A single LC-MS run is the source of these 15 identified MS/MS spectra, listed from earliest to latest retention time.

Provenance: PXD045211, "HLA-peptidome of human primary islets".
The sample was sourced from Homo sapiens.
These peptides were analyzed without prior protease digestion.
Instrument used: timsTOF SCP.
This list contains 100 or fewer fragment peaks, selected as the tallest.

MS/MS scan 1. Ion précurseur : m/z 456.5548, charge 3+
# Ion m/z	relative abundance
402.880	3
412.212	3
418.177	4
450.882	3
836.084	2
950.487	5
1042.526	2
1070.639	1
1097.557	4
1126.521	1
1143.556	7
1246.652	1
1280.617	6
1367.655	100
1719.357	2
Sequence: SHQKRTPDFHD 0.90
Protein match: Cytochrome c oxidase subunit 7B, mitochondrial (COX7B, P24311)
Annotation: y3 at 418.177, y9 at 1143.556, y10 at 1280.617, b8 at 950.487, b9 at 1097.557, y9-NH3 at 1126.521, prec-NH3+++ at 450.882, prec at 1367.655

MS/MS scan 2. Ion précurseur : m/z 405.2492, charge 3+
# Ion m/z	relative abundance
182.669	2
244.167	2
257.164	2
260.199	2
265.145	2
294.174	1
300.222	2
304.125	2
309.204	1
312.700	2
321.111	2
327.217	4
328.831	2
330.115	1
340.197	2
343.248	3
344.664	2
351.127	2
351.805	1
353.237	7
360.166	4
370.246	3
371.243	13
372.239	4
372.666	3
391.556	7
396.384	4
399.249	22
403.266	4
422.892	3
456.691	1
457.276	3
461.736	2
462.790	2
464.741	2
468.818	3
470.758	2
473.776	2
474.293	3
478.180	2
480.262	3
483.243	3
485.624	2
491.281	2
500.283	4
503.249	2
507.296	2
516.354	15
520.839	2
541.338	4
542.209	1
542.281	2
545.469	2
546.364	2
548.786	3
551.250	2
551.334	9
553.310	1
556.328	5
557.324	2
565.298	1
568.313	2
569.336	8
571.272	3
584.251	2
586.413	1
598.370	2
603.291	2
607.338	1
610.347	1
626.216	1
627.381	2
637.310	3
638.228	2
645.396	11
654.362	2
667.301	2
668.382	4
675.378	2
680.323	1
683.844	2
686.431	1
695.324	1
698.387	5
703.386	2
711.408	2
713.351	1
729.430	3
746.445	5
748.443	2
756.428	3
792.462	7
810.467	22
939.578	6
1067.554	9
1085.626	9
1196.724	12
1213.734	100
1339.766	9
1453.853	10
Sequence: RLTPTELKQK 0.99
Protein match: Bifunctional 3'-phosphoadenosine 5'-phosphosulfate synthase 1 (PAPSS1, O43252)
Annotation: y3 at 403.266, y4 at 516.354, y5 at 645.396, y6 at 746.445, b3 at 371.243, b6 at 698.387, b8 at 939.578, y2-H2O at 257.164, y5-H2O at 627.381, b5-H2O at 551.334, a3 at 343.248, prec-H2O+++ at 399.249, prec at 1213.734, int. LKQ at 370.246, int. PTELK at 569.336

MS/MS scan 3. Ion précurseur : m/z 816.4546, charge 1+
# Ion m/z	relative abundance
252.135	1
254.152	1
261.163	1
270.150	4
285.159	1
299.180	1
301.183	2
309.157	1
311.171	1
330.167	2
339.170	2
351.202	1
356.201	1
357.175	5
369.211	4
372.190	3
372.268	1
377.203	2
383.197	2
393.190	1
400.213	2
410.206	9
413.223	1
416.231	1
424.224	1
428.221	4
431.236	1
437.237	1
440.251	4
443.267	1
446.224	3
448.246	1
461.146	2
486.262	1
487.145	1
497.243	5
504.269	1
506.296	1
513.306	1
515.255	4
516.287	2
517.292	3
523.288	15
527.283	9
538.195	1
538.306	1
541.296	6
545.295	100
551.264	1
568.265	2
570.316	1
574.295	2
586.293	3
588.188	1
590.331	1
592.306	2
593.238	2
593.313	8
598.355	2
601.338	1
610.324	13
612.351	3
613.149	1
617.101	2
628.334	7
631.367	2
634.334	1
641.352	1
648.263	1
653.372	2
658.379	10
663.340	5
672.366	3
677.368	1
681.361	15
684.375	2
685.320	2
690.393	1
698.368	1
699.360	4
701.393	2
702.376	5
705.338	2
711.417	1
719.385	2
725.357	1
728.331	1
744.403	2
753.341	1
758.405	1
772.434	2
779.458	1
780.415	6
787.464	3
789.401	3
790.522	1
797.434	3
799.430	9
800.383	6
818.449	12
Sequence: ASIPATSAV 0.99
Protein match: Transcription initiation factor TFIID subunit 9 (TAF9, Q16594)
Annotation: y4 at 377.203, y5 at 448.246, y6 at 545.295, y7 at 658.379, b4 at 369.211, b5 at 440.251, b6 at 541.296, b7 at 628.334, b8 at 699.360, y6-H2O at 527.283, b4-H2O at 351.202, b6-H2O at 523.288, b7-H2O at 610.324, b8-H2O at 681.361, a6 at 513.306, prec-NH3 at 799.430, int. PAT-H2O at 252.135, int. PAT at 270.150, int. PATS at 357.175, int. PATSA at 428.221

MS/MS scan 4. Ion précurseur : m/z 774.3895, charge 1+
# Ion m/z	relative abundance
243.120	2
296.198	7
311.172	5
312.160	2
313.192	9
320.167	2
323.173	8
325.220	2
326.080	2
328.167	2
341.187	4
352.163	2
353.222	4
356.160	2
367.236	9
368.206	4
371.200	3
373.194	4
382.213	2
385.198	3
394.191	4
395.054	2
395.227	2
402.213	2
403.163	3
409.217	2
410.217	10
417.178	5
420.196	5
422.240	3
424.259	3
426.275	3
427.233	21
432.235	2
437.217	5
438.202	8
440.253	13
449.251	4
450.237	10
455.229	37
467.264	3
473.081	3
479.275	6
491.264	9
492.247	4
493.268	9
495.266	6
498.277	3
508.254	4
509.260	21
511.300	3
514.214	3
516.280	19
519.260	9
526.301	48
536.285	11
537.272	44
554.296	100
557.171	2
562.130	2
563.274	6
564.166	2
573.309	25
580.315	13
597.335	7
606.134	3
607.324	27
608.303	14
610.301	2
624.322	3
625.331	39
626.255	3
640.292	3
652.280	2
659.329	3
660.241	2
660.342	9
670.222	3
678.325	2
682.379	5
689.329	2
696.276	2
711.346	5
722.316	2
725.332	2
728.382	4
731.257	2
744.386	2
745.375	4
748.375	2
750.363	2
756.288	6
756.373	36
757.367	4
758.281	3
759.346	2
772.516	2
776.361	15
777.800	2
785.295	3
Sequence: NSGPVVAM 0.99
Annotation: y3 at 320.167, y5 at 516.280, y6 at 573.309, y7 at 660.342, b4 at 356.160, b5 at 455.229, b6 at 554.296, b7 at 625.331, b5-H2O at 437.217, b5-NH3 at 438.202, b6-H2O at 536.285, b6-NH3 at 537.272, b7-H2O at 607.324, b7-NH3 at 608.303, a4 at 328.167, a5 at 427.233, a6 at 526.301, a7 at 597.335, prec-H2O at 756.373, prec-NH3 at 757.367, int. PVV at 296.198, int. SGPV at 341.187, int. GPVV at 353.222, int. PVVA at 367.236

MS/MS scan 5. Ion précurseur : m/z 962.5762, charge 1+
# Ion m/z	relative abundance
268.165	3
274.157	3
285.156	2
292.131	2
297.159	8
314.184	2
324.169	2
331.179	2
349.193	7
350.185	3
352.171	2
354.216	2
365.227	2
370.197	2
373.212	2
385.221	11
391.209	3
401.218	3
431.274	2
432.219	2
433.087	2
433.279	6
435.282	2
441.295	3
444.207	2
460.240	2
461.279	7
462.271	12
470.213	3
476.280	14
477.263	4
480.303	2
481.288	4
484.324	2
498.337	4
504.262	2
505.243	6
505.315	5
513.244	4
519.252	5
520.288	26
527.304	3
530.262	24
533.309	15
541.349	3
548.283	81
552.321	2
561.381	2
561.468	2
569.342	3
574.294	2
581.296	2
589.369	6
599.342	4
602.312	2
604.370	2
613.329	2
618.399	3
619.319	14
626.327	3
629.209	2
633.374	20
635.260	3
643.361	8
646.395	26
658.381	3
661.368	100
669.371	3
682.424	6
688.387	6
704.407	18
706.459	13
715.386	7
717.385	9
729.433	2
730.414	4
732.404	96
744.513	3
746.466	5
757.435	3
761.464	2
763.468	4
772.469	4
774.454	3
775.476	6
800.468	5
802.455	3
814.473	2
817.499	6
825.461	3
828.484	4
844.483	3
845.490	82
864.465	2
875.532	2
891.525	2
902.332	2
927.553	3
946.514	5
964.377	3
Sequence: AQGKYIAIV 0.99
Protein match: Rab GDP dissociation inhibitor beta (GDI2, P50395)
Annotation: y6 at 706.459, y7 at 763.468, y8 at 891.525, b4 at 385.221, b5 at 548.283, b6 at 661.368, b7 at 732.404, b8 at 845.490, b6-H2O at 643.361, b7-NH3 at 715.386, a5 at 520.288, a6 at 633.374, a7 at 704.407, a8 at 817.499, int. QGK at 314.184, int. GKY at 349.193, int. YIAI at 461.279, int. GKYI at 462.271, int. KYIA at 476.280

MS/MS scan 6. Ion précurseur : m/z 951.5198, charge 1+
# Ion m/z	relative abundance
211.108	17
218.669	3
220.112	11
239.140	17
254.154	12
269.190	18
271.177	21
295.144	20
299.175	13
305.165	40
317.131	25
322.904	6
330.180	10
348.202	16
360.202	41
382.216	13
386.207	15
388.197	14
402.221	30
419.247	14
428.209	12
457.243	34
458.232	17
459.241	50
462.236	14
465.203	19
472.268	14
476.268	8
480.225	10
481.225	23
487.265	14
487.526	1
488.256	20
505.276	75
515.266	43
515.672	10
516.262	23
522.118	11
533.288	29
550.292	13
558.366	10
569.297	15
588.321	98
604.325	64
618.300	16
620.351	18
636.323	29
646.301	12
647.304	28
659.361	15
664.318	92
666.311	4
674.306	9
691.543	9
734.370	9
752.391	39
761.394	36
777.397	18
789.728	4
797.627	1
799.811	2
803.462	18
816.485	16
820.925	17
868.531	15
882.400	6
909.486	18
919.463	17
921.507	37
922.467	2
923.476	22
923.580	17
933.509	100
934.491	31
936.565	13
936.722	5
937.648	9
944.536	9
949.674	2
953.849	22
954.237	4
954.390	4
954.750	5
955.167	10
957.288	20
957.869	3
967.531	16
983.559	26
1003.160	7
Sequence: SLFAGGMLR 0.99
Protein match: Transmembrane emp24 domain-containing protein 9 (TMED9, Q9BVK6)
Annotation: y3 at 419.247, y6 at 604.325, b3 at 348.202, b5 at 476.268, b6 at 533.288, b7 at 664.318, b8 at 777.397, y4-NH3 at 459.241, y5-NH3 at 516.262, y7-NH3 at 734.370, b5-H2O at 458.232, b6-H2O at 515.266, b7-H2O at 646.301, a6 at 505.276, a7 at 636.323, prec-H2O at 933.509, prec-NH3 at 934.491, int. AGGM at 317.131

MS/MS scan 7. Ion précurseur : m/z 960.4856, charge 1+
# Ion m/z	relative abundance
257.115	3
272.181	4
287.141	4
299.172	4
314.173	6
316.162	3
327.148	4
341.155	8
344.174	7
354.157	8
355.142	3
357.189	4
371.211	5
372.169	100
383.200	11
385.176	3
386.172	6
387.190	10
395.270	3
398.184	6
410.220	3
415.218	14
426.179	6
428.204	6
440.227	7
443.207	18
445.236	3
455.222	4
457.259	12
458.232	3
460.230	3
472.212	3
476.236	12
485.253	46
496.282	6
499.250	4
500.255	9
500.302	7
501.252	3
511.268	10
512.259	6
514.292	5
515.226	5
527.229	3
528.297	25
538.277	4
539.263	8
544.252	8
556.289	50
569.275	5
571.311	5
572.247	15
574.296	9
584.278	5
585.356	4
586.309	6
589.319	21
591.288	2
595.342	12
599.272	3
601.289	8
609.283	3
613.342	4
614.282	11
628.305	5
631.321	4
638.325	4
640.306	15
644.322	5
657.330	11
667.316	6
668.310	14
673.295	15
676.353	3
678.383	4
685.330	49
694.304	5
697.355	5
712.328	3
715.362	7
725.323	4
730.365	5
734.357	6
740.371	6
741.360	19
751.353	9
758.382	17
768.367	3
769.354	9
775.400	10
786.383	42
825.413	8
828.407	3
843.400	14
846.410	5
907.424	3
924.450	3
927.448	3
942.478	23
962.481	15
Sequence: GQWIAETGV 0.99
Protein match: Protein chibby homolog 1 (CBY1, Q9Y3M2)
Annotation: y5 at 476.236, y6 at 589.319, y7 at 775.400, b3 at 372.169, b4 at 485.253, b5 at 556.289, b6 at 685.330, b7 at 786.383, b8 at 843.400, y4-H2O at 387.190, y5-H2O at 458.232, y6-H2O at 571.311, b5-H2O at 538.277, b5-NH3 at 539.263, b6-H2O at 667.316, b6-NH3 at 668.310, b7-H2O at 768.367, b7-NH3 at 769.354, a3 at 344.174, a4 at 457.259, a5 at 528.297, a6 at 657.330, a7 at 758.382, prec-H2O at 942.478, int. IAE at 314.173, int. WIA at 371.211, int. IAET at 415.218, int. WIAE at 500.255, int. WIAE isotope at 501.252

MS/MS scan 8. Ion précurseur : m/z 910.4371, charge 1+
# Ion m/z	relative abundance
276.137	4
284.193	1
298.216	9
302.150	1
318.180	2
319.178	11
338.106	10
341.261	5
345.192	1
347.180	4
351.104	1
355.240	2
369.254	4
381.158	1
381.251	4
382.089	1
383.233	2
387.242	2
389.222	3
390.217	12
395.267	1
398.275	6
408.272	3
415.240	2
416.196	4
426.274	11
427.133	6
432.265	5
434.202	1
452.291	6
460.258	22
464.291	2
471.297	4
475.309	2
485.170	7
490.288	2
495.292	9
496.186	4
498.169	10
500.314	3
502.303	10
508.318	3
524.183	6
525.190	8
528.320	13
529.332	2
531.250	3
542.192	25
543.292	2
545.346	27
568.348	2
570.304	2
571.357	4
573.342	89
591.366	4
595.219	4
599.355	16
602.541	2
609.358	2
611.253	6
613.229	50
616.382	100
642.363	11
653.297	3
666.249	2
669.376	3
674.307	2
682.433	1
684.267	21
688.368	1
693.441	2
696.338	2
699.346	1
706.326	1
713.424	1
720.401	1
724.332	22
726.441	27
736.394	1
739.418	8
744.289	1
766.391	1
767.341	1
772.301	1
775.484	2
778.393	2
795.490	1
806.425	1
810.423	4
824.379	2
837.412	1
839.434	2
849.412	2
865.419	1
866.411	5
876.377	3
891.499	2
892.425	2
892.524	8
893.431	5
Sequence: ILAAGFDGM(+15.99) 0.99
Protein match: Glycoprotein endo-alpha-1,2-mannosidase-like protein (MANEAL, Q5VSG8)
Annotation: y3 at 338.106, y4 at 485.170, y5 at 542.192, y6 at 613.229, y7 at 684.267, b3 at 298.216, b4 at 369.254, b5 at 426.274, b6 at 573.342, b7 at 688.368, y5-H2O at 524.183, y6-H2O at 595.219, y7-H2O at 666.249, a4 at 341.261, a5 at 398.275, a6 at 545.346, prec-H2O at 892.425, int. AGF at 276.137

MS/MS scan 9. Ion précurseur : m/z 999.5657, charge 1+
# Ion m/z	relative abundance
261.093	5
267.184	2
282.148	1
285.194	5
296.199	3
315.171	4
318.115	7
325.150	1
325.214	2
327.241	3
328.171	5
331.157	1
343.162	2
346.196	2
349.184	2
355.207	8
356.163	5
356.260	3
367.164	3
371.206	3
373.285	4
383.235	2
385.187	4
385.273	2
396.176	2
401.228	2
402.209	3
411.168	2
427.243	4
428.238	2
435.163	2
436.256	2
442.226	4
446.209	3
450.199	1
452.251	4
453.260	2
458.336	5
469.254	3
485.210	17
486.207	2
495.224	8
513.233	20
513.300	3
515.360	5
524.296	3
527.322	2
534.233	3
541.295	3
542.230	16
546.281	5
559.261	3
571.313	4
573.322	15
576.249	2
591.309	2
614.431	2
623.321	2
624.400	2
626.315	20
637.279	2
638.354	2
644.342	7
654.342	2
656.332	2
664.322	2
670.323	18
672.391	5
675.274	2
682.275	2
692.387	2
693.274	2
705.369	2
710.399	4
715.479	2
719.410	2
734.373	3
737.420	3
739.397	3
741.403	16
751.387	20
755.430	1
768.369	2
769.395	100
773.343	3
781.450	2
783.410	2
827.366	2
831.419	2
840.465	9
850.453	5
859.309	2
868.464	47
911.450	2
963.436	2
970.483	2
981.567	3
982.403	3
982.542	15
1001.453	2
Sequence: (-17.03)-QLMEGKVVL 0.99
Protein match: Small subunit processome component 20 homolog (UTP20, O75691)
Annotation: y4 at 458.336, y5 at 515.360, b3 at 356.163, b4 at 485.210, b5 at 542.230, b6 at 670.323, b7 at 769.395, b8 at 868.464, b7-H2O at 751.387, b8-H2O at 850.453, a3 at 328.171, a7 at 741.403, a8 at 840.465, prec-NH3 at 982.542, int. ME at 261.093, int. GKV at 285.194, int. EGK at 315.171, int. MEG at 318.115, int. KVV at 327.241, int. MEGK at 446.209, b4 isotope at 486.207

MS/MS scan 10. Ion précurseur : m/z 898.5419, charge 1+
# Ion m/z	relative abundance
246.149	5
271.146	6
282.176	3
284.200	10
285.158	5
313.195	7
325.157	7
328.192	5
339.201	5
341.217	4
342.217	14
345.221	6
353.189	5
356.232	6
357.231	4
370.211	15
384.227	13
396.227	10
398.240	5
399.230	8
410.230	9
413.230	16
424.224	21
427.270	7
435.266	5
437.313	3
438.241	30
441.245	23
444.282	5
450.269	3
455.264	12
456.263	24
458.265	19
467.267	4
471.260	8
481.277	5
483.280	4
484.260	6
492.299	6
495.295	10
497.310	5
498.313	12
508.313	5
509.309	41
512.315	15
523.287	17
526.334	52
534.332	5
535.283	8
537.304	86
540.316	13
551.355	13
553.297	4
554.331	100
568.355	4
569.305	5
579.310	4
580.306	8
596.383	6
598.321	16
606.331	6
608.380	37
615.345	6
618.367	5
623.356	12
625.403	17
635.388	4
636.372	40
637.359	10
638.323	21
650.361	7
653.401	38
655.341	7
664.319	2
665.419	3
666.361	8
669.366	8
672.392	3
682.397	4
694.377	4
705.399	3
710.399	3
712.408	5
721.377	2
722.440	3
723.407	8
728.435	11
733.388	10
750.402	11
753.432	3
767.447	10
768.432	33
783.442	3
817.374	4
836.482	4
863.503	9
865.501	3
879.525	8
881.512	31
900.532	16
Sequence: GLLGNVVNI 0.99
Protein match: ER degradation-enhancing alpha-mannosidase-like protein 1 (EDEM1, Q92611)
Annotation: y2 at 246.149, y3 at 345.221, y4 at 444.282, y6 at 615.345, y7 at 728.435, b3 at 284.200, b4 at 341.217, b5 at 455.264, b6 at 554.331, b7 at 653.401, b8 at 767.447, y4-NH3 at 427.270, y6-NH3 at 598.321, b5-NH3 at 438.241, b6-NH3 at 537.304, b7-H2O at 635.388, b7-NH3 at 636.372, b8-NH3 at 750.402, a6 at 526.334, a7 at 625.403, prec-NH3 at 881.512, int. GNV at 271.146, int. LGN at 285.158, int. GNVV at 370.211, int. LGNV at 384.227, int. LLGN at 398.240

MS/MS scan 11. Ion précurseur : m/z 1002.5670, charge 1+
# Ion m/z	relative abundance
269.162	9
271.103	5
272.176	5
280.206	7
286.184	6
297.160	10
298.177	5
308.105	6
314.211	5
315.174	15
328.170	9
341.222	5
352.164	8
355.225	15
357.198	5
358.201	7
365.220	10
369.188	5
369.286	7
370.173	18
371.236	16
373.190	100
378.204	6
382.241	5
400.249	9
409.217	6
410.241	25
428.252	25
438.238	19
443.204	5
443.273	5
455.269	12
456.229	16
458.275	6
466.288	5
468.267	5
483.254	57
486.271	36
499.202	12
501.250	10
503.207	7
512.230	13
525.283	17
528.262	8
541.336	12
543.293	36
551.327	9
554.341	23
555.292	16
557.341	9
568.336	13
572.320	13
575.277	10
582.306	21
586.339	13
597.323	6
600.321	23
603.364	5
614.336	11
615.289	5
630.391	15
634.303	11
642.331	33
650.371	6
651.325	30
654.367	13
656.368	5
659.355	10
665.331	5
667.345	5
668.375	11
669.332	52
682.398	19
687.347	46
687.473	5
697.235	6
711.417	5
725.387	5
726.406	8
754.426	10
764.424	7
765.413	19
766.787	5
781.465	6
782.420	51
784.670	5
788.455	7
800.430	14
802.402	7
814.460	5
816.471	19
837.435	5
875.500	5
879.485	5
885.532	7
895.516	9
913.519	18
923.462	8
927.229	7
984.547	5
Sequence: SVWIGGSILA 0.99
Annotation: y7 at 630.391, y8 at 816.471, b3 at 373.190, b4 at 486.271, b5 at 543.293, b6 at 600.321, b7 at 687.347, b8 at 800.430, b9 at 913.519, b5-H2O at 525.283, b6-H2O at 582.306, b7-H2O at 669.332, b8-H2O at 782.420, b9-H2O at 895.516, a4 at 458.275, a6 at 572.320, a7 at 659.355, a9 at 885.532, prec-H2O at 984.547, int. SIL at 314.211, int. WIG at 357.198, int. GSIL at 371.236

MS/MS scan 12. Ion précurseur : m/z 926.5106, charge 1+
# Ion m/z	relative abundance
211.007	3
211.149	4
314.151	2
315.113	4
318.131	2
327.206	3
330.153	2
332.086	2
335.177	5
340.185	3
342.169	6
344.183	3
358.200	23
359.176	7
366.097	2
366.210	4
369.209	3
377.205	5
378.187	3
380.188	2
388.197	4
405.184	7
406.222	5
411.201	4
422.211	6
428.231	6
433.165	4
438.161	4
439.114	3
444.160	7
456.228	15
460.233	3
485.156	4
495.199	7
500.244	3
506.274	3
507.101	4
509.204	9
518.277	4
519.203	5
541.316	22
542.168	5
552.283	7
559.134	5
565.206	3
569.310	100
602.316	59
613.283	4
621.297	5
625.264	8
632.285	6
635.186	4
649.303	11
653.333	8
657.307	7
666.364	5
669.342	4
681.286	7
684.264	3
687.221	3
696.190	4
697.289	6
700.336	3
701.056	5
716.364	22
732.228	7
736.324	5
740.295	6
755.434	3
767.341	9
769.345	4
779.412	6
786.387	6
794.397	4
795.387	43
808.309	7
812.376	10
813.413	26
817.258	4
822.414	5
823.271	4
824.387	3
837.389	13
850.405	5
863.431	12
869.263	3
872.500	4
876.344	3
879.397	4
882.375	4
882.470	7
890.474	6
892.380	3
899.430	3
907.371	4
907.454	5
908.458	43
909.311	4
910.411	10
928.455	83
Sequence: IPNPFPEL 0.99
Annotation: y3 at 358.200, y5 at 602.316, y6 at 716.364, y7 at 813.413, b2 at 211.149, b5 at 569.310, b6 at 666.364, b7 at 795.387, y3-H2O at 340.185, b5-NH3 at 552.283, a5 at 541.316, int. NPF at 359.176, int. PNPF at 456.228

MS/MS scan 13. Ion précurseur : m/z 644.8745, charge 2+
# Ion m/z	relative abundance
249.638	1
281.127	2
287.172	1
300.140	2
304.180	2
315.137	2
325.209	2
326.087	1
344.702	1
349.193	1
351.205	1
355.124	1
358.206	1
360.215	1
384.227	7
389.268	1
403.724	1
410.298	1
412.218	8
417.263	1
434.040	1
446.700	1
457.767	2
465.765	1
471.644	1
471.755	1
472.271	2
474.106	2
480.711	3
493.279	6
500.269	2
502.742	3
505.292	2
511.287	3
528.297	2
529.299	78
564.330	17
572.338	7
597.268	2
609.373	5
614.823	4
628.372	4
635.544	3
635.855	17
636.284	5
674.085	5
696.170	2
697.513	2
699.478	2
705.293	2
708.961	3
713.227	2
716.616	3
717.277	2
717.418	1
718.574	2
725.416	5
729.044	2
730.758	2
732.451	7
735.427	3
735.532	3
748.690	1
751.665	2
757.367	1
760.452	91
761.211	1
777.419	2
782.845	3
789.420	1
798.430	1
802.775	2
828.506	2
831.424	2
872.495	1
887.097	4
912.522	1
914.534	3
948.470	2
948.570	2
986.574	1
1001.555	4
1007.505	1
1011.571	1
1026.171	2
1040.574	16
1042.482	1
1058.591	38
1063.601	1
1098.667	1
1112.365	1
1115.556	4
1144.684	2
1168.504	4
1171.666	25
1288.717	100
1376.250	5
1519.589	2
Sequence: FRLFPVPGSGLV 0.99
Protein match: Lysosome-associated membrane glycoprotein 2 (LAMP2, P13473)
Annotation: y6 at 529.299, y7 at 628.372, y8 at 725.416, y9 at 872.495, b2 at 304.180, b3 at 417.263, b4 at 564.330, b6 at 760.452, b8 at 914.534, b8++ at 457.767, b9 at 1001.555, b10 at 1058.591, b11 at 1171.666, y6-H2O at 511.287, b10-H2O at 1040.574, a3 at 389.268, a6 at 732.451, prec-H2O++ at 635.855, int. PVPG at 351.205, int. PGSGL at 412.218

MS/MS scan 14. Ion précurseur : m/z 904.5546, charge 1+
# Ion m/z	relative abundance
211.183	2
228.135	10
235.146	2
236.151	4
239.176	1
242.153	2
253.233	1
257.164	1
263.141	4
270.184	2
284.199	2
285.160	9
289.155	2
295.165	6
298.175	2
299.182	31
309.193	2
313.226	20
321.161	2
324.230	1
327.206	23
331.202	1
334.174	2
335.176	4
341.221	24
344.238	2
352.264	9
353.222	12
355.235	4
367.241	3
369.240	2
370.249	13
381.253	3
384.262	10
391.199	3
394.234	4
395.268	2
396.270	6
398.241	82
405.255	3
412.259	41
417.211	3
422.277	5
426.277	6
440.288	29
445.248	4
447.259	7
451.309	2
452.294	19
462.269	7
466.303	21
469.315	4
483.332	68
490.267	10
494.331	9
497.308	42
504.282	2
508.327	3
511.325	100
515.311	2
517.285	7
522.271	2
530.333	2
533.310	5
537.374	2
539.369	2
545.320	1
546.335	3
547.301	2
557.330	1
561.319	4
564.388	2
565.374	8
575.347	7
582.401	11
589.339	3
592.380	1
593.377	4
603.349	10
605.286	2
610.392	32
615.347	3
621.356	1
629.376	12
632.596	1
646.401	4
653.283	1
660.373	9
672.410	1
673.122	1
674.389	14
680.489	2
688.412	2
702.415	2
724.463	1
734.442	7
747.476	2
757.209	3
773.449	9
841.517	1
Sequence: AVIGGLVYL 0.95; alternatively GLVIGAVYL 0.05
Protein match: Dolichyl-diphosphooligosaccharide--protein glycosyltransferase subunit MAGT1 (MAGT1, Q9H0U3)
Annotation for the leading candidate: y2 at 295.165, y3 at 394.234, y6 at 621.356, y7 at 734.442, b3 at 284.199, b4 at 341.221, b5 at 398.241, b6 at 511.325, b7 at 610.392, b8 at 773.449, b7-H2O at 592.380, a4 at 313.226, a5 at 370.249, a6 at 483.332, a7 at 582.401, int. IGG at 228.135, int. VIG at 270.184, int. VIGG at 327.206

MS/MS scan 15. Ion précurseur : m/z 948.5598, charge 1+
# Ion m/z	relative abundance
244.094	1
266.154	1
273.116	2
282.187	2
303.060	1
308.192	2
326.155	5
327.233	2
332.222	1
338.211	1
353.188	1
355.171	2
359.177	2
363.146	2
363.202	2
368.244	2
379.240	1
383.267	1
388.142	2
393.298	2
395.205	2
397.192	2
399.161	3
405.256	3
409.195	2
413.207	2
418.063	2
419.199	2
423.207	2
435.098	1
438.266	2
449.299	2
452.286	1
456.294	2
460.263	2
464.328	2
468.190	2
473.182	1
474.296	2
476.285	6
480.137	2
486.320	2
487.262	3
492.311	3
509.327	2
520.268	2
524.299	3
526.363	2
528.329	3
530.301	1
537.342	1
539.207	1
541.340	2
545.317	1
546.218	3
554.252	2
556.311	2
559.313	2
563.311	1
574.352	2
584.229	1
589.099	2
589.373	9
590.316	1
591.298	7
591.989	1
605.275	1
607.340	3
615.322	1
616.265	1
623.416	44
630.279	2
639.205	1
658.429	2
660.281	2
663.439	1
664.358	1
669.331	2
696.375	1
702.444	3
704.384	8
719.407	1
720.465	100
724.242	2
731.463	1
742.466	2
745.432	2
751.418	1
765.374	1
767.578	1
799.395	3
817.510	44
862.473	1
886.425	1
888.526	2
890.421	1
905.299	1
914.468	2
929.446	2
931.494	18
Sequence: MPPPPALLL 0.99
Protein match: Transcription factor 7-like 2 (TCF7L2, Q9NQB0)
Annotation: y5 at 526.363, y6 at 623.416, y7 at 720.465, b3 at 326.155, b4 at 423.207, b5 at 520.268, b6 at 591.298, b7 at 704.384, a6 at 563.311, int. PPA at 266.154, int. PAL at 282.187, int. PPPA at 363.202, int. PPAL at 379.240, int. PPPPA at 460.263, int. PPPAL at 476.285, int. PPPALL at 589.373